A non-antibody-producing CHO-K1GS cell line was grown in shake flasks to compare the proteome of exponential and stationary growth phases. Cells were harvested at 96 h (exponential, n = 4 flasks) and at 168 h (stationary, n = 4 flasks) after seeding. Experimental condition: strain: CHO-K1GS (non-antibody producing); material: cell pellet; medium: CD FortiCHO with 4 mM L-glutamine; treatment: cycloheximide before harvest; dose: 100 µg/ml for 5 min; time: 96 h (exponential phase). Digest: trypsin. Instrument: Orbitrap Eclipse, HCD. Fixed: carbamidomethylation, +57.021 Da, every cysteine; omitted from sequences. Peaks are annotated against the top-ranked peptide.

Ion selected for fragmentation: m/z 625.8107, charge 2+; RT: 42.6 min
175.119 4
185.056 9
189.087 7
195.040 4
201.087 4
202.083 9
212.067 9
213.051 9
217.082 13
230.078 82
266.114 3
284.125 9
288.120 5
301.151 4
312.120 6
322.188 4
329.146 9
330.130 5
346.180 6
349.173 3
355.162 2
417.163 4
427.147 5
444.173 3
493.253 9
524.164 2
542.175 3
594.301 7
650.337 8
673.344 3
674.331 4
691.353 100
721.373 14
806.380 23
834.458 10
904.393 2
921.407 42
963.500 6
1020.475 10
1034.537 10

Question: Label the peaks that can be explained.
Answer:
y3: 349.173
y6: 650.337
y7: 721.373
y8: 834.458
y9: 963.500
y10: 1034.537
b2: 217.082
b3: 288.120
b4: 417.163
a2: 189.087

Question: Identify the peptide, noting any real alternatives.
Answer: SEAELASTLSDK
Confidence in the match: 0.99
Next best: -
Probably co-isolated: DNVDDPTGNFR, 2+, precursor 625.28. Ions: y1 175.119, b2 230.078, y2 322.188, b3 329.146, b4 444.173, y4 493.253, y5 594.301, y6 691.353, y7 806.380, y8 921.407, y9 1020.475